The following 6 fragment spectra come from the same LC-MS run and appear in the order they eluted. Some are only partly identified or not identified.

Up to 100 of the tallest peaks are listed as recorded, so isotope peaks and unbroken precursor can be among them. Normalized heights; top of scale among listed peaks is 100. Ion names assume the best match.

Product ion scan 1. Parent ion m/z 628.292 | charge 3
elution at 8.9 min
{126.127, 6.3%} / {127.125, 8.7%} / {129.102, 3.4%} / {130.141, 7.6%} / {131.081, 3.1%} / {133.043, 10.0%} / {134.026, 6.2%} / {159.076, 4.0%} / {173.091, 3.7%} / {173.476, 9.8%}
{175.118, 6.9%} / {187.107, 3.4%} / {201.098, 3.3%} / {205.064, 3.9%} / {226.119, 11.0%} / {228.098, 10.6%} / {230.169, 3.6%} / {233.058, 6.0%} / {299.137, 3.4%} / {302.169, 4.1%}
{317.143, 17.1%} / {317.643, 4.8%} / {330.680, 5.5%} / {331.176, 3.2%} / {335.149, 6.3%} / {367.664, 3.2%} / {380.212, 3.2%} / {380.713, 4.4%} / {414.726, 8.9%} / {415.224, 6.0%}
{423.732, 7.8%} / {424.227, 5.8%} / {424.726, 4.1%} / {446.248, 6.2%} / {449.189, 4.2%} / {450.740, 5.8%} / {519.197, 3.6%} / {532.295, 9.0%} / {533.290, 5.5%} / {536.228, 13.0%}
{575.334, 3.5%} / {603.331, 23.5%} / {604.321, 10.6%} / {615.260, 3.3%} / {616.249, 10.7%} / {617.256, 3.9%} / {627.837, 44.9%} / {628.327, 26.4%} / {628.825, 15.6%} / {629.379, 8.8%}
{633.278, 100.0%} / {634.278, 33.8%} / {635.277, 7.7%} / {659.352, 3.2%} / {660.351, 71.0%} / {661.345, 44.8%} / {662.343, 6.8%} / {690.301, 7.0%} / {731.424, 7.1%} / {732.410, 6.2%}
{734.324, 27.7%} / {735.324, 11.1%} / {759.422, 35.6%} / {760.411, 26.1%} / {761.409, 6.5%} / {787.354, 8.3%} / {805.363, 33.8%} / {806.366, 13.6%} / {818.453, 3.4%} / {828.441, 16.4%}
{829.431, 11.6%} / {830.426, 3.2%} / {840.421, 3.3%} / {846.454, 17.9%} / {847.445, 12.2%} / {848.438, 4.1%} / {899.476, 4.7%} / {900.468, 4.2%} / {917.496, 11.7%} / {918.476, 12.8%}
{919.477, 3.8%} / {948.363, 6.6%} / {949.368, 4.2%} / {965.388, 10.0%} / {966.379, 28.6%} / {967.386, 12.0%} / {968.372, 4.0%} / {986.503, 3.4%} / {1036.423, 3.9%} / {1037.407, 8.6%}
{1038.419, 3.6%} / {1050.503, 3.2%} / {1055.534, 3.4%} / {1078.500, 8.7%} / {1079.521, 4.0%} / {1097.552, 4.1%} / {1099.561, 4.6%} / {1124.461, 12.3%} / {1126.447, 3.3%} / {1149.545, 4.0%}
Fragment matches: no ion series assigned
Sequences that fit: none found

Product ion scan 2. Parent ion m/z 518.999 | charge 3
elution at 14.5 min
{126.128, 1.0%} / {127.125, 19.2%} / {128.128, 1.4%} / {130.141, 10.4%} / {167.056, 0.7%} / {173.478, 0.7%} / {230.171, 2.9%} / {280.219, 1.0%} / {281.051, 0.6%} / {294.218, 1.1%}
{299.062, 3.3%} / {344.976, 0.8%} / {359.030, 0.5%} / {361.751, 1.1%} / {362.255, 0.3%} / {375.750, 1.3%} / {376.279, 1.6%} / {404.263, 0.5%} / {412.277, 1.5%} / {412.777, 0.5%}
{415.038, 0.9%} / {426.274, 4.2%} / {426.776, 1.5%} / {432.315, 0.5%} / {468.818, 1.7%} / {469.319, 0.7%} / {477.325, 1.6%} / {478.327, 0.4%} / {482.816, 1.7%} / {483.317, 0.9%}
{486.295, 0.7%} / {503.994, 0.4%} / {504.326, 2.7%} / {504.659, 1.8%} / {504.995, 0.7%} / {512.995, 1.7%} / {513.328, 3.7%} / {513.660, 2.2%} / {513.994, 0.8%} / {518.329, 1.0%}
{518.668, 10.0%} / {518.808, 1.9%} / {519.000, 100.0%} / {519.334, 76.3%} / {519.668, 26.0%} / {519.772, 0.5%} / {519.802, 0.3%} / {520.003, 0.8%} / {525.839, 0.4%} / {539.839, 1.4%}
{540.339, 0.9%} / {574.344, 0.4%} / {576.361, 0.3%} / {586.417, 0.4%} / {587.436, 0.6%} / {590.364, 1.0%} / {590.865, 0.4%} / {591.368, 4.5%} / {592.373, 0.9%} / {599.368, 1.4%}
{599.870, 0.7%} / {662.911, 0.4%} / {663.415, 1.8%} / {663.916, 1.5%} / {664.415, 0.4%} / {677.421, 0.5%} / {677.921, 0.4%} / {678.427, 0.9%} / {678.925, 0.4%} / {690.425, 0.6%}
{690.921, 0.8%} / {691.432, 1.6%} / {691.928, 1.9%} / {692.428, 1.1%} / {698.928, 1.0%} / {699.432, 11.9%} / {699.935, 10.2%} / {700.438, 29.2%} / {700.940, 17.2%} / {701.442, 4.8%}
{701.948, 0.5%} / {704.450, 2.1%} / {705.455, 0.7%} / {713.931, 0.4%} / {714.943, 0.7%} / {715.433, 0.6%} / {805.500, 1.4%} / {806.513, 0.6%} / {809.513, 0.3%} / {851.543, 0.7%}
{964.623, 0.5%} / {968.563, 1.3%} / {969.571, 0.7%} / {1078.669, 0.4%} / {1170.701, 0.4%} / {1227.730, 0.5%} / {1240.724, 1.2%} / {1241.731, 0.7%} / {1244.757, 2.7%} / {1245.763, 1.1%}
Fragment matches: tag reporter (126.128); tag reporter (127.125); tag reporter (128.128); tag reporter (130.141); tag ion (230.171); b1²⁺ (294.218); b2²⁺ (375.750); y1 (376.279); b3²⁺ (426.274); b3²⁺ isotope (426.776); y2 (477.325); y2 isotope (478.327); b4²⁺ (482.816); b4²⁺ isotope (483.317); precursor-H2O³⁺ (512.995); precursor-NH3³⁺ (513.328); precursor-NH3³⁺ isotope (513.660); precursor-NH3³⁺ 2nd isotope (513.994); precursor³⁺ (519.000); precursor³⁺ isotope (519.334); precursor³⁺ 2nd isotope (519.668); precursor³⁺ 3rd isotope (520.003); b5²⁺ (539.839); b5²⁺ isotope (540.339); y3-NH3 (574.344); b6²⁺ (590.364); b6²⁺ isotope (590.865); y3 (591.368); y3 isotope (592.373); y4 (704.450); y4 isotope (705.455); y5 (805.500); b3 (851.543); b4 (964.623); y6 (968.563); y6 isotope (969.571); b5 (1078.669)
Sequences that fit:
1) (+229.16)-K(+229.16)YTINTK(+229.16) - 99%
Species: Chlamydomonas reinhardtii

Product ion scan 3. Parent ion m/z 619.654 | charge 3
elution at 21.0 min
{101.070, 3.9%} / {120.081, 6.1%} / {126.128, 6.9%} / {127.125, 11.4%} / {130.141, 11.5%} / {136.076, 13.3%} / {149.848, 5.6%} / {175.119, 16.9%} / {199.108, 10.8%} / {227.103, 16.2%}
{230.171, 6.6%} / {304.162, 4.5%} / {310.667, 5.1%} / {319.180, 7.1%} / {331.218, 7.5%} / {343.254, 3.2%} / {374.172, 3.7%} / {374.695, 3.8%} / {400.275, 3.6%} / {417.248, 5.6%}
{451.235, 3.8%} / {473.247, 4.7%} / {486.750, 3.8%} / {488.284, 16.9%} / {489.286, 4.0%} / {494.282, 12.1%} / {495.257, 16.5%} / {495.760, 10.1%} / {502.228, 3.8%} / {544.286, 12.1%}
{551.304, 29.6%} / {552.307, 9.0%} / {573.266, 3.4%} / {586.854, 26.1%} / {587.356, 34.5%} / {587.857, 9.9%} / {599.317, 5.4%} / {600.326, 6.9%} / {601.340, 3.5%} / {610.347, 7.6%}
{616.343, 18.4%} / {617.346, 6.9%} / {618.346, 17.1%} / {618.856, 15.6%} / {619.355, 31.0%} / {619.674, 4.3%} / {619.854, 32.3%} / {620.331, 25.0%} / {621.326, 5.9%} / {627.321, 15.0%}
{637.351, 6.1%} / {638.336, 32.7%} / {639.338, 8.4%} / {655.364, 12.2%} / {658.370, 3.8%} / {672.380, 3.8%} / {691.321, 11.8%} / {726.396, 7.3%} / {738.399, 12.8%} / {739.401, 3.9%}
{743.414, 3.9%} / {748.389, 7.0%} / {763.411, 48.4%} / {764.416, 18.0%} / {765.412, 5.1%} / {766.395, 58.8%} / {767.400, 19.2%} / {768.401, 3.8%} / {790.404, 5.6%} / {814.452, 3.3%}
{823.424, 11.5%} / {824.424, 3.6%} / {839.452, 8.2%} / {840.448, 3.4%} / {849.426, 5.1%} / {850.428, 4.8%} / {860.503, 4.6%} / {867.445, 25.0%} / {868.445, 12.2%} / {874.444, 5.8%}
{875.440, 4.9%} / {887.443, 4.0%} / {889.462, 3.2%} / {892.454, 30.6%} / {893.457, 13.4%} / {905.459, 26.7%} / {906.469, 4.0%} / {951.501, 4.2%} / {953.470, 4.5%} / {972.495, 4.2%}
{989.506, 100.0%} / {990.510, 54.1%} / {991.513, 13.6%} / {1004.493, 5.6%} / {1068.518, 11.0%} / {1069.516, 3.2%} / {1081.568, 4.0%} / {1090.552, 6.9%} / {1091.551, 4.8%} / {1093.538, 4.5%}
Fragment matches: Q immonium (101.070); F immonium (120.081); tag reporter (126.128); tag reporter (127.125); tag reporter (130.141); Y immonium (136.076); y1 (175.119); int. TP (199.108); int. PE (227.103); tag ion (230.171); y2 (304.162); b1 (331.218); int. PEF (374.172); y3 (417.248); y4 (488.284); y4 isotope (489.286); b2 (494.282); y8²⁺ (495.257); y8²⁺ isotope (495.760); int. PEFQ (502.228); b3 (551.304); b3 isotope (552.307); int. PEFQA (573.266); y5-NH3 (599.317); y5 (616.343); y5 isotope (617.346); b4 (638.336); b4 isotope (639.338); a5 (738.399); a5 isotope (739.401); b5-H2O (748.389); y6 (763.411); y6 isotope (764.416); b5 (766.395); b5 isotope (767.400); b5 2nd isotope (768.401); a6 (839.452); b6-H2O (849.426); b6-H2O isotope (850.428); b6 (867.445); b6 isotope (868.445); y7-H2O (874.444); y7-H2O isotope (875.440); y7 (892.454); y7 isotope (893.457); y8 (989.506); y8 isotope (990.510); y8 2nd isotope (991.513); y9 (1090.552); y9 isotope (1091.551); b8 (1093.538)
Sequences that fit:
1) (+229.16)-TYGSQTPEFQALER isolated at M+1 - 99%
Species: Chlamydomonas reinhardtii

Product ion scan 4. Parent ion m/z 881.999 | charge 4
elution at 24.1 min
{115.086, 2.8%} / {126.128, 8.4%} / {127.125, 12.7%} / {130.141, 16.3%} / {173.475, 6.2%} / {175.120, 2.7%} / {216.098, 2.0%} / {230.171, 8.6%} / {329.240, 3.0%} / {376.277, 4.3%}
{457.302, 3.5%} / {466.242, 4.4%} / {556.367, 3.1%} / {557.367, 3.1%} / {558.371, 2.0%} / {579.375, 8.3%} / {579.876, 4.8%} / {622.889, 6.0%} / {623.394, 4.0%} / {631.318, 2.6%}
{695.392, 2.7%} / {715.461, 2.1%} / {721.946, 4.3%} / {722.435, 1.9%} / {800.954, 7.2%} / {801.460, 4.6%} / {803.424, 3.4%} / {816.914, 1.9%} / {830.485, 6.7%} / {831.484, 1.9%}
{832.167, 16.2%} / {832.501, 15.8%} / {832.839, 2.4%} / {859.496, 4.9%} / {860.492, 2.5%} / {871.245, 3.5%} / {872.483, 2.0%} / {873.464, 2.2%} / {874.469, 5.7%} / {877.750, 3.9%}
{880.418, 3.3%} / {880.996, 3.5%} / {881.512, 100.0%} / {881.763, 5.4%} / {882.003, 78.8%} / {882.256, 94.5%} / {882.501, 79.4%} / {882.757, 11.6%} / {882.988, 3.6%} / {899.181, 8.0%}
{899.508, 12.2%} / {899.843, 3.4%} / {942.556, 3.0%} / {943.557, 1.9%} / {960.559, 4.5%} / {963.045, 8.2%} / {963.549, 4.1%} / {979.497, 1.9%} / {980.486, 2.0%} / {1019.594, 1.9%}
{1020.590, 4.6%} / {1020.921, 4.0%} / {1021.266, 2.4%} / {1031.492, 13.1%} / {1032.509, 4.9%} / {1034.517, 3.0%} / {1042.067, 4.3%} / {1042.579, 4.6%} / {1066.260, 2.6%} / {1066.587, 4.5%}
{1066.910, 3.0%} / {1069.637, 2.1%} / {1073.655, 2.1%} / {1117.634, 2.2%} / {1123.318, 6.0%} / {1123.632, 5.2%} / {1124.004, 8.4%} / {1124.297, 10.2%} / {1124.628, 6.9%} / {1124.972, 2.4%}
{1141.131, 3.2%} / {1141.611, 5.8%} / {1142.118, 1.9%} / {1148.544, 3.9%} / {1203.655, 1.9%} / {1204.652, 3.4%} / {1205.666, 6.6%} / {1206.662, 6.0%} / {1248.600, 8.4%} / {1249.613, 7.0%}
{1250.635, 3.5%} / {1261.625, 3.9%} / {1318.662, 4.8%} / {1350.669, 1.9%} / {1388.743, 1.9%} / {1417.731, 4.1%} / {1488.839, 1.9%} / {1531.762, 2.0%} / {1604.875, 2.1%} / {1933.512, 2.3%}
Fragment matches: tag reporter (126.128); tag reporter (127.125); tag reporter (130.141); y1 (175.120); tag ion (230.171); b1 (329.240); y3 (466.242); int. K(+229.16)PT (556.367); b8²⁺ (622.889); b8²⁺ isotope (623.394); b5 (715.461); b10²⁺ (721.946); y12²⁺ (800.954); y12²⁺ isotope (801.460); b6 (830.485); b6 isotope (831.484); b18³⁺ (832.167); b18³⁺ isotope (832.501); b18³⁺ 2nd isotope (832.839); precursor-NH3⁴⁺ (877.750); precursor⁴⁺ (882.003); precursor⁴⁺ isotope (882.256); precursor⁴⁺ 2nd isotope (882.501); precursor⁴⁺ 3rd isotope (882.757); y21³⁺ (899.181); y21³⁺ isotope (899.508); y21³⁺ 2nd isotope (899.843); b15²⁺ (963.045); b15²⁺ isotope (963.549); b16²⁺ (1019.594); b24³⁺ (1020.590); b24³⁺ isotope (1020.921); y9 (1031.492); y17²⁺ (1042.067); y26³⁺ (1066.260); y26³⁺ isotope (1066.587); b26³⁺ (1117.634); y19²⁺ (1141.131); y10 (1388.743)
Sequences that fit:
1) (+229.16)-VTATIN(+0.98)GK(+229.16)PTPQAADIVK(+229.16)PPNAADYQR - 99%
Species: Chlamydomonas reinhardtii

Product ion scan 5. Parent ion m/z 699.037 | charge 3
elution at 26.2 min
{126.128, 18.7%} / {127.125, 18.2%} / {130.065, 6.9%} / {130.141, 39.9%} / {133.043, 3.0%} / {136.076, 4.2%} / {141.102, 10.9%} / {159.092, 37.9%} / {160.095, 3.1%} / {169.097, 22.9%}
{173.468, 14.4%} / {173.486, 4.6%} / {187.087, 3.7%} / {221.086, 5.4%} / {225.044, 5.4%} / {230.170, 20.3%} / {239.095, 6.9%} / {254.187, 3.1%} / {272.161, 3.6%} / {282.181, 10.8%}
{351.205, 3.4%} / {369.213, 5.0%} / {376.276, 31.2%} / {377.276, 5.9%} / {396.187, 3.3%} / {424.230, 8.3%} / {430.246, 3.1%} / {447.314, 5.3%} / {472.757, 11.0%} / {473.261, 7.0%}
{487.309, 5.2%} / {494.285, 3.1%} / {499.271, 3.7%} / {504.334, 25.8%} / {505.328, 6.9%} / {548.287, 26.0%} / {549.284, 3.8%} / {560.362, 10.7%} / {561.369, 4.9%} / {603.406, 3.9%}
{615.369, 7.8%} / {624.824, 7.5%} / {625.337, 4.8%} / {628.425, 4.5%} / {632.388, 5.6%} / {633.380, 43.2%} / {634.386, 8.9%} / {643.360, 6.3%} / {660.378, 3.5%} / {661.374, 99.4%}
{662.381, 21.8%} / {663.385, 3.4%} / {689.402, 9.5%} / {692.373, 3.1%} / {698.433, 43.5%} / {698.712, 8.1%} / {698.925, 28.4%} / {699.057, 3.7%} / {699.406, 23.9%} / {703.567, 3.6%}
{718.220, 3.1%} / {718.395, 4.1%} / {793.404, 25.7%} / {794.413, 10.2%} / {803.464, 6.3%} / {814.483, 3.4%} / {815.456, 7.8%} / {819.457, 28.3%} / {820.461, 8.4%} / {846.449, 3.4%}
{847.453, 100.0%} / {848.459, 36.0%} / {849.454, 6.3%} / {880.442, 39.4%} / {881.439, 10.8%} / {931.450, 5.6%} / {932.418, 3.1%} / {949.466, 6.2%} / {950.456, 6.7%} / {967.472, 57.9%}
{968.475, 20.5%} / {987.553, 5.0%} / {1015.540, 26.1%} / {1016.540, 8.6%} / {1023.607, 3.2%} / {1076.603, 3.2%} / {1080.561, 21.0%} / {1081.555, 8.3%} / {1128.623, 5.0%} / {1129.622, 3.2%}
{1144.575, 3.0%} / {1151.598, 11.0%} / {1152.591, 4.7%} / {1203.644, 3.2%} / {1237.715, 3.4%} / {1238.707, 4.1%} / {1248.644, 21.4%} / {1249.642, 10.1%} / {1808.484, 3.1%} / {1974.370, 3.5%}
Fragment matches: tag reporter (126.128); tag reporter (127.125); tag reporter (130.141); C(cam) immonium (133.043); int. PA-CO (141.102); W immonium (159.092); W immonium isotope (160.095); int. PA (169.097); tag ion (230.170); int. ALS (272.161); int. PAL (282.181); int. PALS (369.213); y1 (376.276); y1 isotope (377.276); y2-NH3 (487.309); y2 (504.334); b4 (548.287); y3-H2O (615.369); y9²⁺ (624.824); y3 (633.380); y3 isotope (634.386); b5-H2O (643.360); b5 (661.374); b5 isotope (662.381); b5 2nd isotope (663.385); y4 (793.404); y4 isotope (794.413); a6 (819.457); a6 isotope (820.461); b6 (847.453); b6 isotope (848.459); y5 (880.442); y5 isotope (881.439); y6-H2O (949.466); y6-NH3 (950.456); y6 (967.472); y6 isotope (968.475); a8 (987.553); b8 (1015.540); b8 isotope (1016.540); y7 (1080.561); y7 isotope (1081.555); b9 (1128.623); b9 isotope (1129.622); y8 (1151.598); y8 isotope (1152.591); y9 (1248.644); y9 isotope (1249.642)
Sequences that fit:
1) (+229.16)-GSSSLWPALSSC(+57.02)Q(+0.98)QK(+229.16) - 98%
Species: Chlamydomonas reinhardtii

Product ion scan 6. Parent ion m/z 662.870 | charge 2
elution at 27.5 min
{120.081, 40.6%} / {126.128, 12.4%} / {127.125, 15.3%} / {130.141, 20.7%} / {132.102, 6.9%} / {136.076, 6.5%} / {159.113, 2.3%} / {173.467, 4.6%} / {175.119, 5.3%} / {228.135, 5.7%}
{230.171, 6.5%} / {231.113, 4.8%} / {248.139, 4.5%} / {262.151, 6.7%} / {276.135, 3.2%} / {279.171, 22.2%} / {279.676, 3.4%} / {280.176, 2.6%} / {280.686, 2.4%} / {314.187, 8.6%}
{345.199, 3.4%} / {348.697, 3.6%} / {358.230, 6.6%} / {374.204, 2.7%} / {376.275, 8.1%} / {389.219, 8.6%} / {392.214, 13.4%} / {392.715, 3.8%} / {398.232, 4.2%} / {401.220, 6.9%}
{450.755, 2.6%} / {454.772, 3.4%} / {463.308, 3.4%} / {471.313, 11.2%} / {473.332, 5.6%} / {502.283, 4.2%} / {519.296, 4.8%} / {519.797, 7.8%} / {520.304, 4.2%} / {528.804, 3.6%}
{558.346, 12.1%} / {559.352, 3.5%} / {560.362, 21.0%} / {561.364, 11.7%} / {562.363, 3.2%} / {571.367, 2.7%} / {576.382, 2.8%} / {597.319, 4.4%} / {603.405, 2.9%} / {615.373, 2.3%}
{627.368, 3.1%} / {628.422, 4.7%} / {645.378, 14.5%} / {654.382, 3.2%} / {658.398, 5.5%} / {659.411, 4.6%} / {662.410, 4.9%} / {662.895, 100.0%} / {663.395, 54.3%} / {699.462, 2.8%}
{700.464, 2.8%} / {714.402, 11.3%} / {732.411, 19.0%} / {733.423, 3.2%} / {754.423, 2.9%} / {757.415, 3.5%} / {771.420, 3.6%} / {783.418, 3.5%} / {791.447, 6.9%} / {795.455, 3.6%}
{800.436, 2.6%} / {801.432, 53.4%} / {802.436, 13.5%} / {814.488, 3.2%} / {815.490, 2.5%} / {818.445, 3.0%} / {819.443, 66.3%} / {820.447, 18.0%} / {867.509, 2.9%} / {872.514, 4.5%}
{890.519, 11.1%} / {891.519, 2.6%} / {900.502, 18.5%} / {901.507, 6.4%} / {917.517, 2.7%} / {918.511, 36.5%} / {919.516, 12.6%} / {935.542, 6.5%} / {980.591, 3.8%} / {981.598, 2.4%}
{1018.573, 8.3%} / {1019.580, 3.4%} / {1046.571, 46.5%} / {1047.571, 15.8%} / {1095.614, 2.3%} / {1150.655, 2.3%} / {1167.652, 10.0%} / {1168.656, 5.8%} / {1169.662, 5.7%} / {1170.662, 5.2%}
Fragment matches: F immonium (120.081); tag reporter (126.128); tag reporter (127.125); tag reporter (130.141); y1 (132.102); int. VQ (228.135); tag ion (230.171); int. QF-CO (248.139); int. QF (276.135); y2 (279.171); y2 isotope (280.176); b1 (358.230); y3-H2O (389.219); b2 (471.313); b3 (558.346); b3 isotope (559.352); b4-H2O (627.368); b4 (645.378); b5-H2O (714.402); b5 (732.411); a6 (791.447); b6-H2O (801.432); b6-H2O isotope (802.436); b6 (819.443); b6 isotope (820.447); a7 (890.519); a7 isotope (891.519); b7-H2O (900.502); b7-H2O isotope (901.507); b7 (918.511); b7 isotope (919.516); a8 (1018.573); a8 isotope (1019.580); b8 (1046.571); b8 isotope (1047.571)
Sequences that fit:
1) (+229.16)-QISSSSVQFL - 99%
Species: Chlamydomonas reinhardtii

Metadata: The sample was obtained from Chlamydomonas reinhardtii. The study examines extracellular vesicles released by the green microalga Chlamydomonas reinhardtii at different growth stages and under nitrogen depletion. EV proteomes were compared across logarithmic growth, nitrogen depletion and plateau (stationary) stage cultures, each in triplicate. Cells grown in TAP or nitrogen-free TAP under continuous light at 25 °C; extracellular vesicles isolated from culture medium and proteins analysed by LC-MS/MS on an Orbitrap Fusion. Recorded for this sample: material: extracellular vesicles from culture medium. For digestion, trypsin was used. Acquisition details: instrument Orbitrap Fusion, fragmentation HCD.